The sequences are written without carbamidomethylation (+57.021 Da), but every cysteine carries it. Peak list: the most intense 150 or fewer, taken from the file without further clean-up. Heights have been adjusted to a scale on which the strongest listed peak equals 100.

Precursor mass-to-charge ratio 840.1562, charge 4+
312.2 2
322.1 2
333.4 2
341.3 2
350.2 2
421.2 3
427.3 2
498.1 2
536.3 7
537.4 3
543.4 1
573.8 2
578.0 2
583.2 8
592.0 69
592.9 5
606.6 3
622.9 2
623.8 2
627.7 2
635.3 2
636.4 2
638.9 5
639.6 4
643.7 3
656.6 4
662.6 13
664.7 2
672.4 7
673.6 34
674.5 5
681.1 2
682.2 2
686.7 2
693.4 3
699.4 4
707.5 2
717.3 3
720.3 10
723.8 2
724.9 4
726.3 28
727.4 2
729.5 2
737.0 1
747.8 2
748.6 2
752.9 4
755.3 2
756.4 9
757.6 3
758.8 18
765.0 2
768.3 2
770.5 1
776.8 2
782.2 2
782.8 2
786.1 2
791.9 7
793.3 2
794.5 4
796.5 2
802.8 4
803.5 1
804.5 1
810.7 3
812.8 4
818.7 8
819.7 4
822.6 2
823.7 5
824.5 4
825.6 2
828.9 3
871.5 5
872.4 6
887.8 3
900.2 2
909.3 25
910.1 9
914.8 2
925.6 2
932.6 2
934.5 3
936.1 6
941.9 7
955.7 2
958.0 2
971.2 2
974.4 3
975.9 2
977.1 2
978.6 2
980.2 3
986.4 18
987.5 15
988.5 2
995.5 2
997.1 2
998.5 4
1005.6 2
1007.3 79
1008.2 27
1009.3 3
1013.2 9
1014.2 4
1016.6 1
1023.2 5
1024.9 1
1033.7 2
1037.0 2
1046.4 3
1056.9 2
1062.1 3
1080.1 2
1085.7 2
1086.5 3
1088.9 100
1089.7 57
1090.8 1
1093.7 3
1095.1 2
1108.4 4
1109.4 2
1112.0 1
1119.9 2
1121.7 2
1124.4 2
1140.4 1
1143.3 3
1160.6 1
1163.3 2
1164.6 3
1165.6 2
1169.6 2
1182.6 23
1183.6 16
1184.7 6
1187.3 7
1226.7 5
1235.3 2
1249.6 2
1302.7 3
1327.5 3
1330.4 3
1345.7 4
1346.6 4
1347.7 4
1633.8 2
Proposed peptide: YKGELLETFTPGQHTNPVYPVDDGYDVFR
Reliability: 99%
Modifications: none; Molecular formula: C154H221N37O48; Error: -1.0 ppm; Explained intensity: 48%; Bonds covered: 11 of 28; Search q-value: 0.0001; Protein match: Large ribosomal subunit protein bL21m (Tb07.5F10.440, Q57UP4); Residues: 140-168; Protein's organism: Trypanosoma brucei
Labelled peaks: [(421.2, "y3"), (536.3, "y4"), (537.4, "y4+i"), (592.0, "b10^2 or y10^2"), (673.6, "y11^2"), (699.4, "y5"), (726.3, "y19^3 or b19^3"), (756.4, "y6"), (758.8, "b20^3"), (871.5, "y7"), (909.3, "b16^2"), (934.5, "b8"), (986.4, "y8"), (1007.3, "b18^2"), (1013.2, "b27^3"), (1088.9, "y19^2 or b19^2"), (1182.6, "y10 or b10"), (1345.7, "y11"), (1346.6, "y11+i")]

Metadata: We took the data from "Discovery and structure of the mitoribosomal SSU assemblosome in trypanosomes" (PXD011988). The sample was taken from Trypanosoma brucei brucei TREU927. Reduction (TCEP), alkylation (iodoacetamide), Lys-C and trypsin digestion, Sep-Pak tC18 cleanup; LC-MS/MS on LTQ Orbitrap Elite, 120,000 resolution MS1, ion trap fragmentation. Conditions of this sample: strain: TREU927; material: affinity-purified mitoribosomal small subunit assembly intermediate. Enzyme used for proteolysis: trypsin. Instrument: LTQ Orbitrap Elite. Expect fragment mass errors of up to 0.5 m/z.